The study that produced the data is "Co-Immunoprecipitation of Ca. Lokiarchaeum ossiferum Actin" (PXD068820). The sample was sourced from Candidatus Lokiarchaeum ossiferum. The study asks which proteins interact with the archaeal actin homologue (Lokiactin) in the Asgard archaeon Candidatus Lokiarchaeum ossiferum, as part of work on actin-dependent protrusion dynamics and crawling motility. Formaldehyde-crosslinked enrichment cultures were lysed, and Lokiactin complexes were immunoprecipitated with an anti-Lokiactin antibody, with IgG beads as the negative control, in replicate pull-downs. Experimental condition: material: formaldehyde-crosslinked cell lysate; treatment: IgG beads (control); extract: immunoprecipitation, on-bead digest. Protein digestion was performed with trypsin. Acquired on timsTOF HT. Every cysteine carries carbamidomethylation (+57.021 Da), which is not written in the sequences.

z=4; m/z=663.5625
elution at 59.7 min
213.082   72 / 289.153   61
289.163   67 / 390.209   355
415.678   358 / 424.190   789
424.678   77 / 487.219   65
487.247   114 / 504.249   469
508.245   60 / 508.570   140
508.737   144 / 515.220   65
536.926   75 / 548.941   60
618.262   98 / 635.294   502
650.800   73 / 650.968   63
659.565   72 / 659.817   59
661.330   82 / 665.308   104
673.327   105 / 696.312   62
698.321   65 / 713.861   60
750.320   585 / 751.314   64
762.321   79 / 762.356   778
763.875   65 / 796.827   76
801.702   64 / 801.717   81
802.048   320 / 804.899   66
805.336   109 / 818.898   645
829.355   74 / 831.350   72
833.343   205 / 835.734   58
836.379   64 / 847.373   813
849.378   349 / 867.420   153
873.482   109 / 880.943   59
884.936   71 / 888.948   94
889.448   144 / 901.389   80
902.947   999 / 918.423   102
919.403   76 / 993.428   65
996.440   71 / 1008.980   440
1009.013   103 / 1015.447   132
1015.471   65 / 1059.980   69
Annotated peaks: 289.163 is y3 +GGR | 390.209 is y4 +T | 504.249 is y5 +N | 635.294 is y6 +M | 750.320 is y7 +D | 847.373 is y8 +P | 424.190 is y8(2+) | 918.423 is y9 +A | 1015.471 is y10 +P | 508.245 is y10(2+) | 833.343 is y16(2+) | 996.440 is y19(2+) +NVI | 873.482 is b8 | 487.219 is y5-17 | 618.262 is y6-17 | 829.355 is y8-18 | 415.678 is y8-17(2+) | 901.389 is y9-17
Likeliest peptide: FTANIINVIGPETDIPAPDMNTGGR with a calcium ion in place of two protons (+37.947 Da) (unlocalised)
Assignment confidence: tentative, 40%
Alternatives: another sequence or form, tentative, 60%
Precursor neutral mass: 2650.221 Da